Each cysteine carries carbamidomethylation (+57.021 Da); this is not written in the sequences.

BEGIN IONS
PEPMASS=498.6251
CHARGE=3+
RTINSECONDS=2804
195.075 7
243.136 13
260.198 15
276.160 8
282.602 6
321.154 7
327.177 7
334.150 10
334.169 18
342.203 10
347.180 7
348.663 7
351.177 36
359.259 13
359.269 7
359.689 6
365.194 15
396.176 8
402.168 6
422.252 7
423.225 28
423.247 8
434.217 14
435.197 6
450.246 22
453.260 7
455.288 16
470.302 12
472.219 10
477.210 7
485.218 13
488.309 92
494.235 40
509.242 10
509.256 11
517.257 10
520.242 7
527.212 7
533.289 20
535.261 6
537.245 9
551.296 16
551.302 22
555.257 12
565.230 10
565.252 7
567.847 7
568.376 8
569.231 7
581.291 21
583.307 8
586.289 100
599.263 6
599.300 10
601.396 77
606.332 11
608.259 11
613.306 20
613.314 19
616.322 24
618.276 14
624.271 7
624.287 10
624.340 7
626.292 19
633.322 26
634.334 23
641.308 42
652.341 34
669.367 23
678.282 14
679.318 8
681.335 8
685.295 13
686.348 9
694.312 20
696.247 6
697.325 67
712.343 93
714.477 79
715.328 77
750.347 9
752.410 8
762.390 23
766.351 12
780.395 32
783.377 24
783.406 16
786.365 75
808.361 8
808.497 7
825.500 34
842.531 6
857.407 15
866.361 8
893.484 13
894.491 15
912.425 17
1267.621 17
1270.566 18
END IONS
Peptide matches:
* VNHVTTQLIEVIK: highly likely, 90%
Molecular formula: C67H116N18O20; Theoretical neutral mass: 1492.8613 Da; Cleavages seen: 9 of 12; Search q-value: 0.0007; Neutral mass: 1492.853 Da; Stretches of unproven order: V1-H3, I12-K13
Ions assigned: 488.309: y4, 714.477: y6, 601.396: y5, 351.177: b3, 825.500: y7-NH3, 652.341: b6, 780.395: b7, 762.390: b7-H2O, 634.334: b6-H2O, 450.246: b4, 533.289: b5-H2O, 455.288: internal-LIEV, 551.296: b5, 894.491: b8+i, 260.198: y2, 893.484: b8, 470.302: y4-H2O, 334.150: b3-NH3, 342.203: internal-IEV, 752.410: a7, 422.252: a4, 359.269: y3, 842.531: y7

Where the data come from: The sample derives from Adineta vaga. Sample details: material: whole animal soluble protein extract. Digestion: trypsin. Spectra from timsTOF Pro.